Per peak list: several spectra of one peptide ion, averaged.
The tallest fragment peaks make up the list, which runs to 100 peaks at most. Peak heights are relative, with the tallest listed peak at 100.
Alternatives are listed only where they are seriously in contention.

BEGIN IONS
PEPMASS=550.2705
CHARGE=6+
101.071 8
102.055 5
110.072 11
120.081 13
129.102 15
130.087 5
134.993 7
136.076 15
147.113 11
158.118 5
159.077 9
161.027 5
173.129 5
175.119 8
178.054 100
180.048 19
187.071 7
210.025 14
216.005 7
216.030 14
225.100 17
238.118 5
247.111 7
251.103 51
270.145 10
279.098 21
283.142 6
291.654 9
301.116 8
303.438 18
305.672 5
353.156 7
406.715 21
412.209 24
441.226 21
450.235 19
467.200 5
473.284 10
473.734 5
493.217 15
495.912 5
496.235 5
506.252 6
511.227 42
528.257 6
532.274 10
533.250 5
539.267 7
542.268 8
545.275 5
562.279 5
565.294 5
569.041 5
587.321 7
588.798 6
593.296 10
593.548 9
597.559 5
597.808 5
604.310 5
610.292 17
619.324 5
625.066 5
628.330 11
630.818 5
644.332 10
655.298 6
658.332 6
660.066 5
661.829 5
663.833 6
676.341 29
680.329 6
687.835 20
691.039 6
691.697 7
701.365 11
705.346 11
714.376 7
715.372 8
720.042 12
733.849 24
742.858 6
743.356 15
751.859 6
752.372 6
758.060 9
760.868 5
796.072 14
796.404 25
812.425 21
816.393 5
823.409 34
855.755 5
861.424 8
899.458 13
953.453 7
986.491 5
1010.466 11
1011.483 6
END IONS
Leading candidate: SHQTGVN[Deamidated]GENNSVRLSIQGGHLGHDNNGGIAR (60%); alternatively SHQTGVNGEN[Deamidated]NSVRLSIQGGHLGHDNNGGIAR (20%); alternatively SHQTGVNGENN[Deamidated]SVRLSIQGGHLGHDNNGGIAR (20%)
Positional isomers that this scan does not fully resolve.
Source protein: Antigen 43 (flu, P39180) | Residues: 732-763
Peak annotations for the first candidate: b5 = 511.23; y23+++ isotope = 796.40; y14++ = 687.84; b6 = 610.29; b2 = 225.10; y15-NH3++ = 743.36; b5-H2O = 493.22; y23+++ = 796.07; y18-H2O++ = 899.46; y21+++ = 720.04; y7 = 701.37; H immonium = 110.07; y10 = 1010.47; y5 = 473.28; y22+++ = 758.06; y1 = 175.12; internal GEN = 301.12; Q immonium = 101.07; y16+++ = 539.27; y6 = 587.32; b3 = 353.16; b5-H2O++ = 247.11; y9 = 953.45; y20+++ = 691.04; y10 isotope = 1011.48; y15-H2O++ = 742.86; y15++ isotope = 752.37; y15++ = 751.86; y19++ = 986.49; y11++ = 562.28; y12++ = 630.82; E immonium = 102.06; y8 = 816.39

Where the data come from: In terms of species, the sample is from Escherichia coli. Fragmentation: HCD.